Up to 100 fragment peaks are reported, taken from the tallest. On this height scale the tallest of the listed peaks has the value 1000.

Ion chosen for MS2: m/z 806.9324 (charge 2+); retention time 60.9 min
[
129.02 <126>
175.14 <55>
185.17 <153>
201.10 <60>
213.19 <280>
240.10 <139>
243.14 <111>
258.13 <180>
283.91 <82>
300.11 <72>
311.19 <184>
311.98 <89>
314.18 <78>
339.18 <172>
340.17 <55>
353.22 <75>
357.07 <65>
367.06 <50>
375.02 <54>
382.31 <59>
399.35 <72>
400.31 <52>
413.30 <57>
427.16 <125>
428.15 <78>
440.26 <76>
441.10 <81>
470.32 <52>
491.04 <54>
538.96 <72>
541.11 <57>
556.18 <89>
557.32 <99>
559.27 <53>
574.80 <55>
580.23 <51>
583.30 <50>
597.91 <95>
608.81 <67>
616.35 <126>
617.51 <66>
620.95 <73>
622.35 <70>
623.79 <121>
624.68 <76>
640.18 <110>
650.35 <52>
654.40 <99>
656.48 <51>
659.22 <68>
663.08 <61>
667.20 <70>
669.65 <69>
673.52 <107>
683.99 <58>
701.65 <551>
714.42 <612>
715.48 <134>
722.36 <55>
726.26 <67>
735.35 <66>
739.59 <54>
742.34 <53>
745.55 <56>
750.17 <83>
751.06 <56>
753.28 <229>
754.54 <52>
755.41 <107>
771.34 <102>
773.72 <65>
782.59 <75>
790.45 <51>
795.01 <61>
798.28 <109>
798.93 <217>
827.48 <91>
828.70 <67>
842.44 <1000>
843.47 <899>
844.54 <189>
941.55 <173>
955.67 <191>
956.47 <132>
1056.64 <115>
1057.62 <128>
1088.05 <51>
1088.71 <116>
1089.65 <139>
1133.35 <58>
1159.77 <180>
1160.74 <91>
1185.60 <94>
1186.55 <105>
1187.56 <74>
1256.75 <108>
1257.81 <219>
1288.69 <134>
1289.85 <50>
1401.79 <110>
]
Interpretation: GVTVAETLPEAEAAVR
How sure: 99%
Alternative assignments: n/a
Chemical formula: C69H117N19O25
Calculated monoisotopic mass: 1611.8468 Da
Mass error: +2.1 ppm
Intensity explained: 27%
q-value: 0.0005
Protein match: Phosphoribosylamine--glycine ligase (purD, A0AAX3WDQ7)
Residues the ladder does not order: G1-T3, A11-V15
Peak annotations: 129.02: a2 | 175.14: y1 | 240.10: b3-H2O | 258.13: b3 | 339.18: b4-H2O | 357.07: b4 | 399.35: y4-NH3 | 557.32: b6 | 616.35: y6 | 617.51: y6 13C | 640.18: b7-H2O | 745.55: y7 | 753.28: b8-H2O | 771.34: b8 | 842.44: y8 | 955.67: y9 | 956.47: y9 13C | 1056.64: y10 | 1185.60: y11 | 1256.75: y12

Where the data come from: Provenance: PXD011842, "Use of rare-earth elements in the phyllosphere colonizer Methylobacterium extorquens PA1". The origin of the sample is Methylorubrum extorquens PA1. The sample: strain: PA1; material: bacterial cells; setting: in planta (Arabidopsis thaliana phyllosphere). Digestion of the proteins employed trypsin. These are HCD spectra acquired on Orbitrap Fusion. Fragment m/z values are accurate only to about 0.5.